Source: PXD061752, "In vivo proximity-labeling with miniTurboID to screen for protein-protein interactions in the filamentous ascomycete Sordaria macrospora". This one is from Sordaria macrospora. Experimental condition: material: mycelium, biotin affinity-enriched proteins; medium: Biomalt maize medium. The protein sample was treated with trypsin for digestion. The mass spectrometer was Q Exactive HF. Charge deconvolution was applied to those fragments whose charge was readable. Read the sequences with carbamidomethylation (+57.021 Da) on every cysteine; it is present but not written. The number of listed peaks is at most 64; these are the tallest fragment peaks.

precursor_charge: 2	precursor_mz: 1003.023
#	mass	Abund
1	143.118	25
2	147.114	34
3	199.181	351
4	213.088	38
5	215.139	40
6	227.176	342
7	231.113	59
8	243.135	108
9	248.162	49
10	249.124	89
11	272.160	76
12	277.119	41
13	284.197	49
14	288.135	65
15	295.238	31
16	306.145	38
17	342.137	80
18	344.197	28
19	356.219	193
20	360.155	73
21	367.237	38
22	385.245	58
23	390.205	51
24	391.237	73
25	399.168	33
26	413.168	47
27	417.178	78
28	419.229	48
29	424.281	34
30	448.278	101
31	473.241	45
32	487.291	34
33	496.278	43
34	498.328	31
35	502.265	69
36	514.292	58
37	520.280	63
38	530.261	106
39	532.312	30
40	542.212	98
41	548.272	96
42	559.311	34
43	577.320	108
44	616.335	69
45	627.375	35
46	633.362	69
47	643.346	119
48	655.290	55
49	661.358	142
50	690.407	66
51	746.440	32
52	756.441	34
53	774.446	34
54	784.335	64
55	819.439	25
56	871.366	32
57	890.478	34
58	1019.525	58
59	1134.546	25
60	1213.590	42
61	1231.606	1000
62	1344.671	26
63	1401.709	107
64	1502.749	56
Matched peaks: 147.114 -> y1+ +K, 248.162 -> y2+ +T, 448.278 -> y4+ +SL, 577.320 -> y5+ +E, 690.407 -> y6+ +I, 819.439 -> y7+ +E, 890.478 -> y8+ +A, 1019.525 -> y9+ +E, 1134.546 -> y10+ +D, 1231.606 -> y11+ +P, 1344.671 -> y12+ +I, 1401.709 -> y13+ +G, 1502.749 -> y14+ +T, 227.176 -> b2+ +LL, 356.219 -> b3+ +E, 661.358 -> b6+ +FTG, 774.446 -> b7+ +I, 559.311 -> y5-H2O+, 1213.590 -> y11-H2O+, 643.346 -> b6-H2O+, 756.441 -> b7-H2O+, 199.181 -> a2+, 633.362 -> a6+, 746.440 -> a7+, 213.088 -> PD internal, 215.139 -> LT internal, 231.113 -> FT-H2O internal, 243.135 -> LE internal, 249.124 -> FT internal, 272.160 -> TGI internal, 277.119 -> EF internal, 288.135 -> FTG-H2O internal, 306.145 -> FTG internal, 390.205 -> LEF internal, 413.168 -> PDEA internal, 419.229 -> FTGI internal, 542.212 -> PDEAE internal, 655.290 -> PDEAEI internal
Potential peptides:
- LLEFTGIPDEAEIESLTK (prob. 99%)
Modifications: none | Formula: C90H145N19O32 | Calculated mass: 2004.0303 Da | Intensity explained: 74% | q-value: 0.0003 | Protein match: MIF4G domain-containing protein (SMACR_02142, A0A8S8ZRA9) | Organism: Sordaria macrospora | Residues the ladder does not order: S15-L16